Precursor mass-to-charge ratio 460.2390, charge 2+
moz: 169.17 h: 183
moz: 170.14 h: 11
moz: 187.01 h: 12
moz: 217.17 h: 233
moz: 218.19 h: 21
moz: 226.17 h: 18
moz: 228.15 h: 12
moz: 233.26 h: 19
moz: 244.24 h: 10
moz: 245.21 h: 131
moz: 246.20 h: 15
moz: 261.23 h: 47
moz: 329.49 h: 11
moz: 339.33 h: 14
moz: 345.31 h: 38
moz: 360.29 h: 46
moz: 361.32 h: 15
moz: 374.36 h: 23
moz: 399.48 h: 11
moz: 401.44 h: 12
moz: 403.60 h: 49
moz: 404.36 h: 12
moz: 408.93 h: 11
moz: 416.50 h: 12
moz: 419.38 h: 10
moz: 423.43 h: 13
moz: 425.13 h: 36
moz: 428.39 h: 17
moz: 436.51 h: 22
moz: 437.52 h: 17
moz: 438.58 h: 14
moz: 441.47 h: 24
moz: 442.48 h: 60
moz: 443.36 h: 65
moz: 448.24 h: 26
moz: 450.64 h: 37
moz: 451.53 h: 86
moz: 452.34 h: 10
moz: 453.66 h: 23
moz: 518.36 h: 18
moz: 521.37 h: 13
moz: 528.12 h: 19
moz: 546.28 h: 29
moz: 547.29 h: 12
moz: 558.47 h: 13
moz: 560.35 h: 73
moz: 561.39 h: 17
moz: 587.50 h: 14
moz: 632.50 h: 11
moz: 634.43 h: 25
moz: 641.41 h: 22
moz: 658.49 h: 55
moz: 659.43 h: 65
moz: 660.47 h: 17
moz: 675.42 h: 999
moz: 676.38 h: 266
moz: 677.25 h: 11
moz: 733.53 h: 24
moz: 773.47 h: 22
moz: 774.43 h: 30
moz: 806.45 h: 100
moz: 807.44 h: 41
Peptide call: LMDWLNK (almost certain, 99%)
Modified residues: none; Chemical formula: C42H66N10O11S; Calculated mass: 918.4633 Da; Explained intensity: 68%; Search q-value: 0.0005; Precursor neutral mass: 918.463 Da; Order not fixed by the main ion series: none
Assignments: 261.23 (y2), 374.36 (y3), 560.35 (y4), 675.42 (y5), 806.45 (y6), 245.21 (b2), 360.29 (b3), 546.28 (b4), 659.43 (b5), 773.47 (b6), 641.41 (b5-H2O), 217.17 (a2), 451.53 (p-H2O++), 361.32 (b3 13C), 547.29 (b4 13C), 561.39 (y4 13C), 660.47 (b5 13C), 676.38 (y5 13C), 807.44 (y6 13C)

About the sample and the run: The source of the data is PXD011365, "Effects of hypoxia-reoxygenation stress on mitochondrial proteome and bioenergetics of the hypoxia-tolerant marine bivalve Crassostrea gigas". organism=Magallana gigas. Experimental condition: material: gill mitochondria; extract: phosphoprotein-enriched mitochondrial proteins. The protein sample was treated with trypsin for digestion. Fragment masses are of low resolution, good to about 0.5 m/z.